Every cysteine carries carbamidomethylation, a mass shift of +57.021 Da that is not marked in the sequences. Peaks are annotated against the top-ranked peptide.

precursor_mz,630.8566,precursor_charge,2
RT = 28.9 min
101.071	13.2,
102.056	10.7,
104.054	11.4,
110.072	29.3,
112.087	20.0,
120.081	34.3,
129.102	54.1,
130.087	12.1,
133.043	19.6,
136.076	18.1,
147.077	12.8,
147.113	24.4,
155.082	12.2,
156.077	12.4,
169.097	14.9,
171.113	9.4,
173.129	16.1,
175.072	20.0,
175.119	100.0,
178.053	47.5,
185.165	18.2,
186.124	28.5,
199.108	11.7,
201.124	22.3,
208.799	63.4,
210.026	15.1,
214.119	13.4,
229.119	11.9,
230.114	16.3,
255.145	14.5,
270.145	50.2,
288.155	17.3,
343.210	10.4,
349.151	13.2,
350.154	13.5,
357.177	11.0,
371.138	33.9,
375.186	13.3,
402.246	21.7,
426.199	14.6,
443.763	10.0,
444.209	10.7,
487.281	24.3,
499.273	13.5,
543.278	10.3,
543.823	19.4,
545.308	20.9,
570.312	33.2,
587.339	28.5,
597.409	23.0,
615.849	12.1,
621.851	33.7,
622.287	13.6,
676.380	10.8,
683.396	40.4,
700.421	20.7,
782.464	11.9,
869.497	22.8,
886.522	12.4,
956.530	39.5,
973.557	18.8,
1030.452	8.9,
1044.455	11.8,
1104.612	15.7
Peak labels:
175.119,y1
270.145,b3-H2O
683.396,y6-NH3
956.530,y9-NH3
621.851,p-H2O²⁺
570.312,y5-NH3
587.339,y5
487.281,y9²⁺
869.497,y8-NH3
201.124,int SI
700.421,y6
175.072,b2
112.087,imm. R-NH3
543.823,y10²⁺
973.557,y9
288.155,b3
173.129,int SI-CO
499.273,y4-NH3
375.186,b4
147.077,a2
886.522,y8
782.464,y7-NH3
357.177,b4-H2O
444.209,b5-H2O
543.278,b6-H2O
443.763,y8²⁺
Candidate: SSISSVIAANRR
Conf.: 99%
Modifications: none | Chemical formula: C51H93N19O18 | Monoisotopic mass: 1259.6946 Da | Intensity explained: 46% | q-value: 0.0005 | Measured neutral mass: 1259.699 Da | Order not fixed by the main ion series: S5-V6, A8-R11

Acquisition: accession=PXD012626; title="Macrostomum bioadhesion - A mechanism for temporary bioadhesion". The sample derives from Macrostomum lignano. Conditions of this sample: strain: DV1; material: tail tissue; extract: deglycosylated. Protein digestion was performed with trypsin. Setup: Q Exactive, HCD.